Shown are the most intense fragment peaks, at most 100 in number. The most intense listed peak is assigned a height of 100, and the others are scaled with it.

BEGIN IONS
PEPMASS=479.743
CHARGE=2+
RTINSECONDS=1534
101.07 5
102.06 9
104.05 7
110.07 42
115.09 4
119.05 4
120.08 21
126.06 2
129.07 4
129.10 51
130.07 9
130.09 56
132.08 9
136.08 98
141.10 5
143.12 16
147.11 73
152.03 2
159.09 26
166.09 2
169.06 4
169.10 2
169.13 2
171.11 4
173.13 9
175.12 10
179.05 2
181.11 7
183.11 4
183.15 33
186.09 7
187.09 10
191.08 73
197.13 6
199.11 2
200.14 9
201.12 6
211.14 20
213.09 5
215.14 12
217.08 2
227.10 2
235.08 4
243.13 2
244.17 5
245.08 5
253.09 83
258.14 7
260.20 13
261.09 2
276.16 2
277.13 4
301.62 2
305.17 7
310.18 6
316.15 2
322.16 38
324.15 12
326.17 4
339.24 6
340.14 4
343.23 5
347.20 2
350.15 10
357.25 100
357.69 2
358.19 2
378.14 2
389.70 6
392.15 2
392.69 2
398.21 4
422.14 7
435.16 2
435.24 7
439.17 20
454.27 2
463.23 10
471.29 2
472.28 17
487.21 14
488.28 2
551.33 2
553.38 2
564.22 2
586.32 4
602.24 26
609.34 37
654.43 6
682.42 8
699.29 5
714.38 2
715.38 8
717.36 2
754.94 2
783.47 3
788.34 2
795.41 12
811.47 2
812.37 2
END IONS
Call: YWHDPIK, probability 99%
PTMs: none
Elemental formula: C47H63N11O11
Theoretical neutral mass: 957.4709 Da
Share of listed intensity explained: 67%
Protein: Palmitoyl-protein thioesterase 1 (PPT1, P50897)
Residues: 185-191
Taxon: Homo sapiens
Measured neutral mass: 957.471 Da
Peptide ends: one end was not made by the enzyme
Residues the ladder does not order: none
Annotation: y3 = 357.25 | imm Y = 136.08 | internal-HD = 253.09 | y1 = 147.11 | y1-NH3 = 130.09 | y1-H2O = 129.10 | imm H = 110.07 | a2 = 322.16 | y5 = 609.34 | internal-PI-CO = 183.15 | imm W = 159.09 | b4 = 602.24 | internal-WHD = 439.17 | internal-PI = 211.14 | y4 = 472.28 | b3 = 487.21 | y2 = 260.20 | internal-WH = 324.15 | y6 = 795.41 | internal-HDPI = 463.23 | b2 = 350.15 | y5^2+ = 305.17 | y6-NH3^2+ = 389.70 | y3-H2O = 339.24 | internal-DP = 213.09 | b5 = 699.29 | y6^2+ = 398.21 | internal-DPI = 326.17 | b4^2+ = 301.62 | b6 = 812.37 | y4-H2O = 454.27

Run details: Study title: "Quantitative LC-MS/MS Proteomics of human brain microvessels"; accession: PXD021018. Taxonomy: Homo sapiens. Recorded for this sample: material: brain microvessels; extract: tryptic peptides (FASP). The proteins underwent trypsin digestion. For these measurements the instrument was Q Exactive HF and fragmentation was done by HCD.